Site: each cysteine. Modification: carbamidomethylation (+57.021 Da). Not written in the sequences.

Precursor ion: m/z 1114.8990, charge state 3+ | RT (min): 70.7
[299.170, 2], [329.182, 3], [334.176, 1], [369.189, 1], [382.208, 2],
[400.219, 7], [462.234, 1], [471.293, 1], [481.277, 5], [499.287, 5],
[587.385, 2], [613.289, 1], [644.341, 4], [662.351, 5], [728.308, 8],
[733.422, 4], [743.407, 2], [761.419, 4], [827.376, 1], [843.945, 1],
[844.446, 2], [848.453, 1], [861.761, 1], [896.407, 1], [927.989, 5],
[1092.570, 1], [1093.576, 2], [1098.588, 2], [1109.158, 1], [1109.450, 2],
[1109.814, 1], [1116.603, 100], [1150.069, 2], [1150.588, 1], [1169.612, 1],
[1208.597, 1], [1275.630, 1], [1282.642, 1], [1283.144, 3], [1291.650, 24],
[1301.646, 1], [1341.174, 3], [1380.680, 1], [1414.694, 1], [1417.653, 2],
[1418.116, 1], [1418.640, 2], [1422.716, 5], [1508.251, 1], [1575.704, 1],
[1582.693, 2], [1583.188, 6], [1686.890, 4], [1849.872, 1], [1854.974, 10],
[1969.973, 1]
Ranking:
1) SIQAVYVPADDLTDPAPATTFAHLDGTTVLSR	strong
Modifications: none
Molecular formula: C148H232N38O50
Error: -0.8 ppm
Share of listed intensity explained: 40%
Backbone bonds with an ion: 11 of 31
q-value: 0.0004
Protein match: ATP synthase subunit beta (atpD, P26527)
Protein positions: 313-344
Precursor neutral mass: 3341.675 Da
Termini: one end was not made by the enzyme
Residues whose order the peaks leave open: S1-Q3, P8-D11, L12-D14, P15-A16, P17-A22, H23-L24, G26-R32
Fragment assignments: internal-QAV = 299.17, b3 = 329.18, internal-AVY = 334.18, b4-H2O = 382.21, b4 = 400.22, internal-QAVY = 462.23, a5 = 471.29, b5 = 499.29, b6-H2O = 644.34, b6 = 662.35, y7 = 733.42, b7-H2O = 743.41, b7 = 761.42, y16^2 = 843.95, y16^2 isotope = 844.45, y8 = 848.45, y18^2 = 927.99, y21^2 = 1092.57, y10 = 1098.59, y25-H2O^2 = 1282.64, y25-H2O^2 isotope = 1283.14, y25^2 = 1291.65, y26^2 = 1341.17, y27^2 = 1422.72, y16 = 1686.89, y18 = 1854.97

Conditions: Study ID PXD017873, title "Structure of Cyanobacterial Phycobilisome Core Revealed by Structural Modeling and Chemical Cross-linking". Origin (species): Synechocystis sp. PCC 6803 substr. GT-S. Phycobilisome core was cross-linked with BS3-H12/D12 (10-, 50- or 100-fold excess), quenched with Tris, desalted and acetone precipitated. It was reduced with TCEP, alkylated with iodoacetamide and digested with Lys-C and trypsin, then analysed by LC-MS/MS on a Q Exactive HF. Sample conditions: treatment: BS3 chemical cross-linking. Protease: trypsin. Run on Q Exactive HF.